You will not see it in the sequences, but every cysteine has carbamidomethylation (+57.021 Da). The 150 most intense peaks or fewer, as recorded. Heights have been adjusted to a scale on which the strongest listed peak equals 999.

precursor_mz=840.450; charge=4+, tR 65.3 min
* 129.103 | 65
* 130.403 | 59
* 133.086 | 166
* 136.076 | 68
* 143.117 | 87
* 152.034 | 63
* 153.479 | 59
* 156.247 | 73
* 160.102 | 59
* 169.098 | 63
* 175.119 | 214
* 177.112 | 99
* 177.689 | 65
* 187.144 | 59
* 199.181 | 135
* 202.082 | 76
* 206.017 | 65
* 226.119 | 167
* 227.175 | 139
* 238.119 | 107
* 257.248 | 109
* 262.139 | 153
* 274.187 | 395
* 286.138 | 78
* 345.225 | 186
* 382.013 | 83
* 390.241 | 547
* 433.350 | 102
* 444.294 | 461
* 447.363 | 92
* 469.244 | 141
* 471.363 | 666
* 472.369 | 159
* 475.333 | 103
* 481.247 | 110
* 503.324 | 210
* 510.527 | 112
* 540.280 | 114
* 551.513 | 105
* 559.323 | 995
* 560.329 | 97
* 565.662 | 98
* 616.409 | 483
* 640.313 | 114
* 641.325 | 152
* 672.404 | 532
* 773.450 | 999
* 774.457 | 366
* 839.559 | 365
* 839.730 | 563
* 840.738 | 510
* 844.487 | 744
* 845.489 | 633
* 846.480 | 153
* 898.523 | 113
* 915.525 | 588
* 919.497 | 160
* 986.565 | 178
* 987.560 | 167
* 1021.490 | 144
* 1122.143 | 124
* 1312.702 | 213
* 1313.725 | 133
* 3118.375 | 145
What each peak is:
175.119 → y1+ +R
274.187 → y2+ +V
345.225 → y3+ +A
444.294 → y4+ +V
559.323 → y5+ +D
672.404 → y6+ +L
773.450 → y7+ +T
844.487 → y8+ +A
915.525 → y9+ +A
986.565 → y10+ +A
227.175 → b2+ +LL
390.241 → b3+ +Y
503.324 → b4+ +L
616.409 → b5+ +L
919.497 → b8+ +DGM
199.181 → a2+
169.098 → internal PA
202.082 → internal NS
286.138 → internal LDG
469.244 → internal PASAAA
136.076 → immonium Y
560.329 → y5+ isotope
774.457 → y7+ isotope
845.489 → y8+ isotope
987.560 → y10+ isotope
Match: LLYLLDGMLDGQVNSGIAATPASAAAATLDVAVR picked at isotope +1
Probability correct: 90%
Modifications: none; Protein: Polyamine deacetylase HDAC10 (HDAC10, Q969S8); Protein positions: 463-496; Order taken from the database: D6-M8, L9-A24

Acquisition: Sample: Homo sapiens. The digest was prepared with trypsin. Fragmentation: HCD.